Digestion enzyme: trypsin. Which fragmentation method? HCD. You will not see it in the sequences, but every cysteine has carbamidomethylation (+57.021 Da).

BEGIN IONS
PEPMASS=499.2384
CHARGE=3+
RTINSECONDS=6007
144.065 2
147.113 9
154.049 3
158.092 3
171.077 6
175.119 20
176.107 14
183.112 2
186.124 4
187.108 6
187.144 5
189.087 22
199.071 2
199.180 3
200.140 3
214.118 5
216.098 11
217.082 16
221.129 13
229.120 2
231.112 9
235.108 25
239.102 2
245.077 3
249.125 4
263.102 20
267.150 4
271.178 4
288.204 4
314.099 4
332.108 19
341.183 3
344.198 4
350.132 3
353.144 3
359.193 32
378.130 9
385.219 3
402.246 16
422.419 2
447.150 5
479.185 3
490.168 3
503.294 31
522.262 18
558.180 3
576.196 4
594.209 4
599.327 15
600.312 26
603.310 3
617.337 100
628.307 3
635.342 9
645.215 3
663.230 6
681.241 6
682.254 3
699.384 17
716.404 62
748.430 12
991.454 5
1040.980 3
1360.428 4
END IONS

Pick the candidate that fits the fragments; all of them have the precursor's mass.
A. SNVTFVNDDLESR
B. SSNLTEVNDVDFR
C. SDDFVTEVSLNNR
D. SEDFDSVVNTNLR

Pick D, SEDFDSVVNTNLR. Count the b and y ions that match: 1 for A, 1 for B, 2 for C and 10 for D.

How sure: 0.99
Fragment assignments: {"y(1)-NH3": 158.092, "y(1)": 175.119, "int(VN-CO)": 186.124, "int(SV)": 187.108, "a(2)": 189.087, "b(2)-H2O": 199.071, "int(VN)": 214.118, "int(NT)": 216.098, "b(2)": 217.082, "int(DF-CO)": 235.108, "int(ED)": 245.077, "int(DF)": 263.102, "y(2)-NH3": 271.178, "y(2)": 288.204, "b(3)-H2O": 314.099, "b(3)": 332.108, "int(FDS)": 350.132, "int(DFD)": 378.130, "y(3)-NH3": 385.219, "y(3)": 402.246, "y(4)": 503.294, "b(5)-H2O": 576.196, "b(5)": 594.209, "y(5)-H2O": 599.327, "y(5)-NH3": 600.312, "y(5)": 617.337, "b(6)-H2O": 663.230, "b(6)": 681.241, "y(6)-NH3": 699.384, "y(6)": 716.404}